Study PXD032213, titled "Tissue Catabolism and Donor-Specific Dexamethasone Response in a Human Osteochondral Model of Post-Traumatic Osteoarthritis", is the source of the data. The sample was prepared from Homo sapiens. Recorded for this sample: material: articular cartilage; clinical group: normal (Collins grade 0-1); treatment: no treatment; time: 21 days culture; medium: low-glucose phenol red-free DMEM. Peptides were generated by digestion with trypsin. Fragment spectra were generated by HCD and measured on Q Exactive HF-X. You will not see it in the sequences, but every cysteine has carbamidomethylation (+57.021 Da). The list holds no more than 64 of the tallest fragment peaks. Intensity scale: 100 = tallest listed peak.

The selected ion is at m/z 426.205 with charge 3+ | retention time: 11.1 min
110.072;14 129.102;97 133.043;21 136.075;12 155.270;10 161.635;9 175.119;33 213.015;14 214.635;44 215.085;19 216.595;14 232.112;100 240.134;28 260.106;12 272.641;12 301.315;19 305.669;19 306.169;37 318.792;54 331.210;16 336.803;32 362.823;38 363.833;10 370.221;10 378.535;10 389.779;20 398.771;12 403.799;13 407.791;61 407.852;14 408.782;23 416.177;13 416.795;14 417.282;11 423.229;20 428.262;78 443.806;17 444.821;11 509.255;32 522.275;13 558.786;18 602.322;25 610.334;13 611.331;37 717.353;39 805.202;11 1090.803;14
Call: CVGDKDSSPGVR, probability 99%
Theoretical neutral mass: 1275.5877 Da
Matched intensity: 38%
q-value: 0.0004
Protein match: Aggrecan core protein (ACAN, P16112)
Protein positions: 545-556
Protein's organism: Homo sapiens
Measured neutral mass: 1275.593 Da
Order not fixed by the main ion series: G3-D4, G10-V11
Marked peaks: 133.04 = a1 | 175.12 = y1 | 214.64 = y4^2 | 232.11 = a2 | 260.11 = b2 | 331.21 = y3 | 416.18 = internal GDKD | 423.23 = y8^2 | 428.26 = y4 | 509.26 = y10^2 | 558.79 = y11^2 | 602.32 = y6 | 717.35 = y7